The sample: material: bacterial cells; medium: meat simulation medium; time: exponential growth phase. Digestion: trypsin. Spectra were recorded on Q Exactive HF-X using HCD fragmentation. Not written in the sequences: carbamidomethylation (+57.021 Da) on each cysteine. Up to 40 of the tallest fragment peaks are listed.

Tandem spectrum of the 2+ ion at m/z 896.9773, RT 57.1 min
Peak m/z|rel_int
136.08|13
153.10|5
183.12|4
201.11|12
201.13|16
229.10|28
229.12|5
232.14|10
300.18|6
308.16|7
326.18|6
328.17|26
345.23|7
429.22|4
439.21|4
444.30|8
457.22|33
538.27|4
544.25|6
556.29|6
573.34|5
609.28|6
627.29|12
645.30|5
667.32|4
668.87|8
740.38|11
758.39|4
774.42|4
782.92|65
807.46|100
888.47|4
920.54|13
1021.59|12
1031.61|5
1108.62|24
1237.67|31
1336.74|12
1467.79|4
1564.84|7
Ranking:
  EVPMVESTIPHEVIGR (confidence 99%)
Modified residues: none
Elemental formula: C78H129N21O25S
Matched intensity: 87%
Protein: Small ribosomal subunit protein uS5 (rpsE, A0AAW9JV27)
Measured neutral mass: 1791.940 Da
Peak assignments: internal PM-CO = 201.11; a(2) = 201.13; internal PM = 229.10; b(2) = 229.12; y(2) = 232.14; b(3)-H2O = 308.16; b(3) = 326.18; internal VPM = 328.17; y(3) = 345.23; a(4) = 429.22; b(4)-H2O = 439.21; y(4) = 444.30; b(4) = 457.22; b(5)-H2O = 538.27; internal PMVES = 544.25; b(5) = 556.29; y(5) = 573.34; internal PMVEST = 645.30; b(6)-H2O = 667.32; y(12)(2+) = 668.87; y(14)(2+) = 782.92; y(7) = 807.46; precursor-NH3(2+) = 888.47; y(8) = 920.54; y(9) = 1021.59; y(10) = 1108.62; y(11) = 1237.67; y(12) = 1336.74; y(13) = 1467.79; y(14) = 1564.84